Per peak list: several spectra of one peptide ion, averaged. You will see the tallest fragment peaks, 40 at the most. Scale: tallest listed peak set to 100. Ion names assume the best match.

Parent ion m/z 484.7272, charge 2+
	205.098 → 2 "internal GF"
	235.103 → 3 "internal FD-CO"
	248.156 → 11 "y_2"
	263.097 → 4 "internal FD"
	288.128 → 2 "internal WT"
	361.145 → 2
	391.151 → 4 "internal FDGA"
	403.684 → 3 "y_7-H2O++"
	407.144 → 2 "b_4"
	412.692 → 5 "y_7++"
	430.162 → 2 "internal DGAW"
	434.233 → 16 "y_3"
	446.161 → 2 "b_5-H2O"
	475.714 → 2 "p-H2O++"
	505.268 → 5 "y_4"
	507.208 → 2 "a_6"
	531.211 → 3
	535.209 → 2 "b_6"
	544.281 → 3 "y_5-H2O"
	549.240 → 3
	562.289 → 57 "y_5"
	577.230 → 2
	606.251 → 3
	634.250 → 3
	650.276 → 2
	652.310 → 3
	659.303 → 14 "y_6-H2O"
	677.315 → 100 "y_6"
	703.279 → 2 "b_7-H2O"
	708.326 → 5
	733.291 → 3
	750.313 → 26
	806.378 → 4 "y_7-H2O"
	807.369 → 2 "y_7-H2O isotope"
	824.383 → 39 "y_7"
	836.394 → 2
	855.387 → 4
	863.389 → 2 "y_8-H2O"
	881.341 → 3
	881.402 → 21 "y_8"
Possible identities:
1. SGFDGAWTK | confident, 99%
Modified residues: none; Elemental formula: C44H61N11O14; Monoisotopic mass: 967.4399 Da; Residues the ladder does not order: T8-K9

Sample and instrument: Taxonomy: Zea mays. Ions fragmented via CID.